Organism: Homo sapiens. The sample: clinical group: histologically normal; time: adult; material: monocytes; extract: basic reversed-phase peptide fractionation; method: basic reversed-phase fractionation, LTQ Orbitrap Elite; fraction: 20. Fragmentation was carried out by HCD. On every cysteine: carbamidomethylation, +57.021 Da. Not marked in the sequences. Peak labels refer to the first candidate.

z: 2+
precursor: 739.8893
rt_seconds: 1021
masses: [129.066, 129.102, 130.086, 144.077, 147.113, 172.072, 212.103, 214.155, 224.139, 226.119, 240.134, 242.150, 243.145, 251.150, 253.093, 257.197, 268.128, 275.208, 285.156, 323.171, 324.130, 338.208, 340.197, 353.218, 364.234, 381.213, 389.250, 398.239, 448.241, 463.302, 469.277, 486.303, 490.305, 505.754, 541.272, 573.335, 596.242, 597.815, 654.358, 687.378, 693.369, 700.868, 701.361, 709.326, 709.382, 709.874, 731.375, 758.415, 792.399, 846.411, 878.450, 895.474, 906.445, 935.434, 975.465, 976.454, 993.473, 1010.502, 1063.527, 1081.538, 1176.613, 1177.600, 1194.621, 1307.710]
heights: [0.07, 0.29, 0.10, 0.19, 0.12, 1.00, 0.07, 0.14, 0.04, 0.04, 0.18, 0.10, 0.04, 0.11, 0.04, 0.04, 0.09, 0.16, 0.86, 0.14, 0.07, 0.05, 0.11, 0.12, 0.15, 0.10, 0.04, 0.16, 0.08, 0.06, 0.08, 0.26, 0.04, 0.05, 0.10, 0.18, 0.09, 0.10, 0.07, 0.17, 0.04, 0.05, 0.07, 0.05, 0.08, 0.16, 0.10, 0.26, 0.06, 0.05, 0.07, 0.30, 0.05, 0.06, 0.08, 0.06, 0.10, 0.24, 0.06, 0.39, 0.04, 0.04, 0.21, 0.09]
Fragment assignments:
y1 +K: 147.113
y2 +K: 275.208
y3 +N: 389.250
y4 +P: 486.303
y5 +S: 573.335
y6 +N: 687.378
y7 +A: 758.415
y8 +H: 895.474
y8^2: 448.241
y9 +D: 1010.502
y9^2: 505.754
y10 +A: 1081.538
y10^2: 541.272
y11 +L: 1194.621
y11^2: 597.815
y12 +L: 1307.710
y12^2: 654.358
b1 +(+43.01)-Q: 172.072
b2 +L: 285.156
b3 +L: 398.239
b4 +A: 469.277
b7 +DHA: 792.399
b8 +N: 906.445
b9 +S: 993.473
y1-H2O: 129.102
y1-NH3: 130.086
y2-H2O: 257.197
y8-NH3: 878.450
y10-H2O: 1063.527
y11-H2O: 1176.613
y11-NH3: 1177.600
b2-NH3: 268.128
b3-NH3: 381.213
b9-H2O: 975.465
b9-NH3: 976.454
a1: 144.077
p-NH3^2: 731.375
int. PN: 212.103
int. NK: 243.145
int. DH: 253.093
int. ADH: 324.130
int. PNK: 340.197
Sequences that fit:
1. (+43.01)-QLLADHANSPNKK (99%)
Modifications: carbamylation on the N-terminus
Calculated mass: 1477.7637 Da
Error: +0.2 ppm
Intensity explained: 78%
Residues whose order the peaks leave open: none